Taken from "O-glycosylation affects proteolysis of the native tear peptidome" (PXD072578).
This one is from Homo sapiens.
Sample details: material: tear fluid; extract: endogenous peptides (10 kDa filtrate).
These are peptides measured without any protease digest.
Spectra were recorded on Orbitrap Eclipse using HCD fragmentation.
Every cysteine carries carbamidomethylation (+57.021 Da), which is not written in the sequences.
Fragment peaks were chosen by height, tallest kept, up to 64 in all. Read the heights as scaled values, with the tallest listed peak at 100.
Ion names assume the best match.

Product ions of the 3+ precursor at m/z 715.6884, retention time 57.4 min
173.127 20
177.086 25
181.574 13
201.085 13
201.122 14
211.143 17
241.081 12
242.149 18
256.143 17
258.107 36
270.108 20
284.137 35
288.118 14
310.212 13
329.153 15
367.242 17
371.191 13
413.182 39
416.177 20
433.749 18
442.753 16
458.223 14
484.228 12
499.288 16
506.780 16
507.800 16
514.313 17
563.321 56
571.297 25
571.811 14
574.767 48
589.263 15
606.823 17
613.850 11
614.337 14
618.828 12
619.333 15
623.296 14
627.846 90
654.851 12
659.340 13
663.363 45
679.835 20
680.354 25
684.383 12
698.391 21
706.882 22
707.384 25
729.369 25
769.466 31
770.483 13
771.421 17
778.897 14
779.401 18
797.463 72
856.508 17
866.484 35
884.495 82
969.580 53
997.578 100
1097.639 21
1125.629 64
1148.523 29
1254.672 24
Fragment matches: 177.09 [y2 +AS], 589.26 [y5 +PWE], 1148.52 [b10], 574.77 [b10(2+)], 623.30 [b11(2+) +P], 679.84 [b12(2+) +L], 729.37 [b13(2+) +V], 778.90 [b14(2+) +V], 288.12 [y3-H2O], 779.40 [b14(2+) isotope]
Peptide candidates: {"CHVQHSSLAQPLVVPWEAS": 0.90}
Modified residues: only the fixed ones; Monoisotopic mass: 2144.0473 Da; Mass error: -1.8 ppm; Intensity explained: 14%; From protein: Zinc-alpha-2-glycoprotein (AZGP1, P25311); Taxon: Homo sapiens; Measured neutral mass: 2144.043 Da; Order not shown by the fragments: C1-Q10, P15-E17, A18-S19
Probable co-eluting peptide: LPRFPSVSLQEAS (2+, m/z 715.88): 211.14 [b2], 367.24 [b3], 514.31 [b4], 797.46 [b7], 884.50 [b8], 997.58 [b9]